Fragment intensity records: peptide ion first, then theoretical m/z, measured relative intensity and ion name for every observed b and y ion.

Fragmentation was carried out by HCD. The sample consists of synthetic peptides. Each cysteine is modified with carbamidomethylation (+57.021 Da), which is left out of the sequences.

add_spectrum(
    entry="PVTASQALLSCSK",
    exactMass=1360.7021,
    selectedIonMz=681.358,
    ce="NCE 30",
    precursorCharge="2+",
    x=[147.113, 197.128, 234.145, 298.176, 369.213, 394.175, 456.245, 481.208, 583.298, 584.304, 594.292, 655.341, 707.376, 768.425, 778.413, 881.509, 906.471, 993.503, 1064.541, 1165.588, 1264.657],
    int=[120, 589, 80, 300, 130, 120, 70, 410, 20, 40, 280, 80, 210, 60, 310, 30, 160, 450, 300, 999, 110],
    ann=["y1", "b2", "y2", "b3", "b4", "y3", "b5", "y4", "y11 2+", "b6", "y5", "b7", "y6", "b8", "y7", "b9", "y8", "y9", "y10", "y11", "y12"]
)

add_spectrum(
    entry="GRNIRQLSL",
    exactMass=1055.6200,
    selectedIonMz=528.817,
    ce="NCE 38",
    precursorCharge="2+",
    x=[132.102, 214.130, 219.134, 299.183, 328.173, 363.212, 419.754, 441.257, 463.270, 500.307, 597.358, 616.378, 729.462, 843.505],
    int=[538, 384, 999, 845, 307, 461, 307, 461, 384, 154, 307, 461, 384, 922],
    ann=["y1", "b2", "y2", "b5 2+", "b3", "b6 2+", "b7 2+", "b4", "b8 2+", "y8 2+", "b5", "y5", "y6", "y7"]
)

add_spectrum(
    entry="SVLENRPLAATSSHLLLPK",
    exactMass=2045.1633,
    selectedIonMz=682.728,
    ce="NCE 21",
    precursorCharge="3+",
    x=[147.113, 187.108, 244.166, 300.192, 357.250, 360.742, 404.258, 429.234, 447.774, 470.334, 490.780, 498.298, 526.298, 533.816, 569.335, 576.822, 583.418, 620.338, 663.854, 674.403, 699.378, 720.477, 732.384, 788.926, 807.509, 809.475, 845.468, 873.997, 894.541, 902.010, 930.539, 980.552, 1051.589, 1066.625, 1137.663, 1152.637, 1326.701],
    int=[40, 394, 575, 81, 151, 30, 30, 30, 61, 61, 91, 111, 91, 71, 30, 91, 50, 30, 30, 71, 30, 111, 101, 161, 91, 252, 353, 363, 141, 919, 999, 61, 91, 50, 40, 40, 30],
    ann=["y1", "b2", "y2", "b3", "y3", "y6 2+", "y7 2+", "b4", "y8 2+", "y4", "b9 2+", "y9 2+", "b10 2+", "y10 2+", "y11 2+", "b11 2+", "y5", "b12 2+", "b13 2+", "y13 2+", "b6", "y6", "b14 2+", "b15 2+", "y7", "y15 2+", "b16 2+", "y16 2+", "y8", "b17 2+", "y17 2+", "b9", "b10", "y10", "y11", "b11", "b13"]
)

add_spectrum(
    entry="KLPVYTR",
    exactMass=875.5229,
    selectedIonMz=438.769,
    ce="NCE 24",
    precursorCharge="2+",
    x=[242.186, 318.179, 374.721, 439.230, 538.298, 635.351, 748.435],
    int=[140, 350, 30, 60, 30, 999, 100],
    ann=["b2", "y5 2+", "y6 2+", "y3", "y4", "y5", "y6"]
)

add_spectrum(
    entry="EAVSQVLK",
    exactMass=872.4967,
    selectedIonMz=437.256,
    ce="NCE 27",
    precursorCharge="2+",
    x=[147.113, 201.087, 260.197, 287.682, 337.216, 359.265, 487.324, 574.356, 673.424, 744.461],
    int=[190, 120, 160, 30, 110, 130, 130, 999, 310, 40],
    ann=["y1", "b2", "y2", "y5 2+", "y6 2+", "y3", "y4", "y5", "y6", "y7"]
)

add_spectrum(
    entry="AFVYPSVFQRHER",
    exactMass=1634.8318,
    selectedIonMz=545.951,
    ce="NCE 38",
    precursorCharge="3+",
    x=[175.119, 219.113, 304.162, 318.181, 363.194, 436.728, 441.220, 486.262, 529.778, 578.297, 659.836, 665.329, 709.370, 782.905, 872.449, 1058.549, 1155.602],
    int=[270, 539, 30, 100, 10, 30, 100, 30, 130, 999, 619, 10, 509, 20, 20, 10, 20],
    ann=["y1", "b2", "y2", "b3", "y5 2+", "y6 2+", "y3", "y7 2+", "y8 2+", "b5", "y10 2+", "b6", "y11 2+", "y12 2+", "y6", "y8", "y9"]
)

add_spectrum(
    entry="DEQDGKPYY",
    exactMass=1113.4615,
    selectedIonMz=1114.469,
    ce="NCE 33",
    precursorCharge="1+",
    x=[245.077, 345.145, 373.135, 442.197, 488.162, 545.184, 570.292, 627.314, 673.279, 742.341, 770.332, 933.395],
    int=[999, 220, 749, 999, 669, 539, 330, 390, 270, 130, 260, 210],
    ann=["b2", "y2", "b3", "y3", "b4", "b5", "y4", "y5", "b6", "y6", "b7", "b8"]
)